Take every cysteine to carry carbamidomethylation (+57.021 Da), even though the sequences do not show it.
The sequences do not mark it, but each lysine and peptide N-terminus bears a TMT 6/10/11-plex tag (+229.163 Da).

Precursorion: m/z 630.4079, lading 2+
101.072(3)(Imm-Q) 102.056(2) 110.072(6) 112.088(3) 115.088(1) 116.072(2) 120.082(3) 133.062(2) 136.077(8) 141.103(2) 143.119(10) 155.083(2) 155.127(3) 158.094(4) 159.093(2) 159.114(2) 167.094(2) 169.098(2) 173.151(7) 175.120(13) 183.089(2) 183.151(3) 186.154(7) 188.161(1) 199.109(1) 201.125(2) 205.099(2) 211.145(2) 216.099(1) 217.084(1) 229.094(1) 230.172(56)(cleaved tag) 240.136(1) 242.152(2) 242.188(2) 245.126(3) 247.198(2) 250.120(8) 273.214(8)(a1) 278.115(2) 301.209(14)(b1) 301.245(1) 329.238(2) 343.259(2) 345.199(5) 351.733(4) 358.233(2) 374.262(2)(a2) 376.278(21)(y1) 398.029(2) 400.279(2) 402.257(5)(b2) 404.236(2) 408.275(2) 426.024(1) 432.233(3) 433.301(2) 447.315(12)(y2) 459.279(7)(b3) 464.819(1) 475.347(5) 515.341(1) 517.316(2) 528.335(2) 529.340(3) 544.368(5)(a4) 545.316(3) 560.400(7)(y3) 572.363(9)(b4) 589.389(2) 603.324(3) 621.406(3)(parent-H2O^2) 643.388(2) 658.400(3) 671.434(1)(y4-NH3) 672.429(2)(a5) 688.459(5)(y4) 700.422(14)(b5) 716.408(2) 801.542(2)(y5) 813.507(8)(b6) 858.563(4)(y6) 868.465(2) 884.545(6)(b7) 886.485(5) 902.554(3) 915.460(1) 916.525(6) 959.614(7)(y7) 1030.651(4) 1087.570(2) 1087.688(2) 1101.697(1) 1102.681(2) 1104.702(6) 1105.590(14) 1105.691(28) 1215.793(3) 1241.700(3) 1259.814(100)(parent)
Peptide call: ATGLQLAK
Estimated confidence: 99%
Calculated mass: 1258.8015 Da
Matched intensity: 54%
Backbone bonds with an ion: 7 of 7
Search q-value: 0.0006
Protein: Carbamoyl phosphate synthase large chain (carB2, Q0K8Y0)
Measured neutral mass: 1258.801 Da
Residues whose order the peaks leave open: none

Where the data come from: The sample analysed here came from Cupriavidus necator H16. Recorded for this sample: strain: H16; material: cells. Enzymatic digestion was performed using trypsin. Instrument | Q Exactive. Fragments with a clear isotope pattern were recalculated as singly charged ions.